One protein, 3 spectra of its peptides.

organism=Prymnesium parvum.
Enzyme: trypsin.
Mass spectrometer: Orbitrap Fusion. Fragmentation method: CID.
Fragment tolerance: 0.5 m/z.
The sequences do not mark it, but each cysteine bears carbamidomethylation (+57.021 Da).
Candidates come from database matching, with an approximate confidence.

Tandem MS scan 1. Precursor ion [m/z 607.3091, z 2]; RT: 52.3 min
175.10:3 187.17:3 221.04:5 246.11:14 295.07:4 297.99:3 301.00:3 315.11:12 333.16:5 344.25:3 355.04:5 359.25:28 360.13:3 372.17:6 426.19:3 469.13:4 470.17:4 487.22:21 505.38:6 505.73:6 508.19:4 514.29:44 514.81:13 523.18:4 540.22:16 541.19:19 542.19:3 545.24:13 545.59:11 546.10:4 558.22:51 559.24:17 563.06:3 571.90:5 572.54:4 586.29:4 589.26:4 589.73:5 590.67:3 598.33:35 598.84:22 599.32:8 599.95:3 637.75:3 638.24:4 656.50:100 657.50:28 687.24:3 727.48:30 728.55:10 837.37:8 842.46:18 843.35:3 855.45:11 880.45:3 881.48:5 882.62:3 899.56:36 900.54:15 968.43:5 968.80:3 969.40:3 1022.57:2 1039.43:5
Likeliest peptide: ADQGDAPSILAR
Probability: 99%
Peak assignments:
| m/z | ion |
|---|---|
| 656.50 | y(6) |
| 558.22 | b(6) |
| 514.29 | y(10)²⁺ |
| 899.56 | y(9) |
| 598.33 | precursor-H2O²⁺ |
| 727.48 | y(7) |
| 657.50 | y(6) isotope |
| 359.25 | y(3) |
| 487.22 | b(5) |
| 541.19 | b(6)-NH3 |
| 842.46 | y(8) |
| 540.22 | b(6)-H2O |
| 900.54 | y(9) isotope |
| 246.11 | y(2) |
| 315.11 | b(3) |
| 855.45 | b(9) |
| 728.55 | y(7) isotope |
| 837.37 | b(9)-H2O |
| 372.17 | b(4) |
| 1039.43 | b(11) |
| 968.43 | b(10) |
| 571.90 | y(11)²⁺ |
| 355.04 | b(4)-NH3 |
| 881.48 | y(9)-H2O |
| 638.24 | b(7)-NH3 |
| 469.13 | b(5)-H2O |
| 542.19 | b(6)-NH3 isotope |
| 843.35 | y(8) isotope |
| 360.13 | y(3) isotope |
| 175.10 | y(1) |
| 344.25 | a(4) |
| 187.17 | b(2) |
| 882.62 | y(9)-H2O isotope |
| 1022.57 | b(11)-NH3 |

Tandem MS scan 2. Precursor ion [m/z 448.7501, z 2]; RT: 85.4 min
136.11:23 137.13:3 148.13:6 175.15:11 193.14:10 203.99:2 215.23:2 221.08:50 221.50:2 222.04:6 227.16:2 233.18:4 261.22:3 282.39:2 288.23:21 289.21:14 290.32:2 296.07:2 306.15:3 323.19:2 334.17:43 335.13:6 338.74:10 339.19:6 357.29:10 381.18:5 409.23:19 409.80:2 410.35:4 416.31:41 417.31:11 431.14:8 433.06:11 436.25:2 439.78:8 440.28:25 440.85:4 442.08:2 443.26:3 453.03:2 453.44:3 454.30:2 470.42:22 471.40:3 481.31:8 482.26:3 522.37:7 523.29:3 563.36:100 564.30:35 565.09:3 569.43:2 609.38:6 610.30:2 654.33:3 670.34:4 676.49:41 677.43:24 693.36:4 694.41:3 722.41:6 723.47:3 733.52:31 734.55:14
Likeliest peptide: YGLFQLR
Probability: 99%
Peak assignments:
| m/z | ion |
|---|---|
| 563.36 | y(4) |
| 221.08 | b(2) |
| 334.17 | b(3) |
| 416.31 | y(3) |
| 676.49 | y(5) |
| 564.30 | y(4) isotope |
| 733.52 | y(6) |
| 677.43 | y(5) isotope |
| 288.23 | y(2) |
| 734.55 | y(6) isotope |
| 417.31 | y(3) isotope |
| 175.15 | y(1) |
| 193.14 | a(2) |
| 338.74 | y(5)²⁺ |
| 439.78 | precursor-H2O²⁺ |
| 481.31 | b(4) |
| 722.41 | b(6) |
| 609.38 | b(5) |
| 482.26 | b(4) isotope |
| 723.47 | b(6) isotope |
| 306.15 | a(3) |
| 610.30 | b(5) isotope |

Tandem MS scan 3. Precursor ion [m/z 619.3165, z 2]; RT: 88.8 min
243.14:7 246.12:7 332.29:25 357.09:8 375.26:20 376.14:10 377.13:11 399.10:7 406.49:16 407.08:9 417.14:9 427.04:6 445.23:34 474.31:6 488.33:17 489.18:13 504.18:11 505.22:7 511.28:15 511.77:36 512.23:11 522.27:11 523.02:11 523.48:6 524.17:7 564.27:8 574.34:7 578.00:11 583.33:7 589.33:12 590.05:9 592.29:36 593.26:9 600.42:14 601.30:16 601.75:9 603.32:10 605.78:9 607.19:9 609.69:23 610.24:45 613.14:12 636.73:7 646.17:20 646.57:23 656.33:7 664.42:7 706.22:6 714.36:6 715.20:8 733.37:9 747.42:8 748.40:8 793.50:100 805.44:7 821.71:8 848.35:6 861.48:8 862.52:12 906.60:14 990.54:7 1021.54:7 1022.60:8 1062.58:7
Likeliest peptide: SDEIFGTIIDK
Probability: 99%
Peak assignments:
| m/z | ion |
|---|---|
| 793.50 | y(7) |
| 610.24 | precursor-H2O²⁺ |
| 592.29 | b(5) |
| 445.23 | b(4) |
| 332.29 | b(3) |
| 375.26 | y(3) |
| 488.33 | y(4) |
| 906.60 | y(8) |
| 589.33 | y(5) |
| 593.26 | b(5) isotope |
| 417.14 | a(4) |
| 564.27 | a(5) |
| 574.34 | b(5)-H2O |

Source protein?
Probable acetate kinase (AB1Y20_007935, A0AB34IU47).

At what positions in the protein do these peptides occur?
YGLFQLR (61-67), ADQGDAPSILAR (336-347), SDEIFGTIIDK (558-568).

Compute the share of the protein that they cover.
Coverage by residue: 30 of 1197 (3%).